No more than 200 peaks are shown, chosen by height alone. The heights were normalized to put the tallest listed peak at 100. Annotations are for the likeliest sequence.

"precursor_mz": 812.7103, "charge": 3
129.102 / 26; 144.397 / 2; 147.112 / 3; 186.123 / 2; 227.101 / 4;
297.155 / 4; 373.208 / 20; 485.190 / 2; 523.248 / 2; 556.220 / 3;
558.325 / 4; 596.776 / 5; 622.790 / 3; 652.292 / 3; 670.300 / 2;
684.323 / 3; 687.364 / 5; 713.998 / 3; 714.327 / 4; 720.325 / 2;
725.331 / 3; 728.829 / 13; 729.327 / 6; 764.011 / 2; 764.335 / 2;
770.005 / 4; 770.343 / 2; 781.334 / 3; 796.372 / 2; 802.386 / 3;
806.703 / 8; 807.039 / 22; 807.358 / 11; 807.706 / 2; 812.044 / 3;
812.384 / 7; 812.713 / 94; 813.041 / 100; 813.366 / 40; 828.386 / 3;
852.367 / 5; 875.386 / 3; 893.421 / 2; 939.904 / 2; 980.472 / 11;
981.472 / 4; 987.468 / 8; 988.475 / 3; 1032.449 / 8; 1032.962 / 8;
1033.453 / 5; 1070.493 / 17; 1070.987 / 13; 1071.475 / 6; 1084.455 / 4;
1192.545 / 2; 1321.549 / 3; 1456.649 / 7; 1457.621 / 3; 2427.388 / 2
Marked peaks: 147.112 (y1 +K); 373.208 (y3 +PE); 558.325 (y5 +GK); 687.364 (y6 +E); 802.386 (y7 +D); 987.468 (y9 +GQ); 622.790 (y11++ +EQ); 1456.649 (y13 +PD); 728.829 (y13++); 828.386 (y15++ +AK); 1070.493 (y19++); 297.155 (b3 +(-17.03)-QGK); 523.248 (b5 +PE); 652.292 (b6 +E); 781.334 (b7 +E); 852.367 (b8 +A); 980.472 (b9 +K); 1192.545 (b11 +PD); 596.776 (b11++); 725.331 (b13++ +EQ); 875.386 (b16++ +GQD); 939.904 (b17++ +E); 1032.449 (b19++ +GK); 129.102 (y1-H2O); 720.325 (y13-NH3++); 806.703 (precursor-H2O+++); 807.039 (precursor-NH3+++); 812.713 (precursor+++); 186.123 (int(GK)); 227.101 (int(PE)); 485.190 (int(PEEE)); 556.220 (int(PEEEA)); 684.323 (int(PEEEAK)); 729.327 (y13++ isotope); 813.041 (precursor+++ isotope); 981.472 (b9 isotope); 988.475 (y9 isotope); 1070.987 (y19++ isotope)
Suggested sequence: (-17.03)-QGKPEEEAKPDEQGQDEGKPEK - 0.99
Modifications: cyclisation to pyroglutamate on the N-terminus
Elemental formula: C101H158N28O42
Calculated mass: 2435.1088 Da
Bond coverage: 13 of 21
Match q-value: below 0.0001
Measured neutral mass: 2435.109 Da
Order taken from the database: Q1-K3, P4-E5, P10-D11, E12-Q13, G14-Q15, G18-K19, P20-E21

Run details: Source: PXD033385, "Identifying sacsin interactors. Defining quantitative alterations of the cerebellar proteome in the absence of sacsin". The study covers Homo sapiens and Mus musculus. The sample: strain: C57BL/6; material: cerebellum; genotype: wild type; extract: whole tissue lysate (8 M urea); method: Orbitrap Exploris 480. Proteins were proteolysed with trypsin. Fragmentation used: HCD.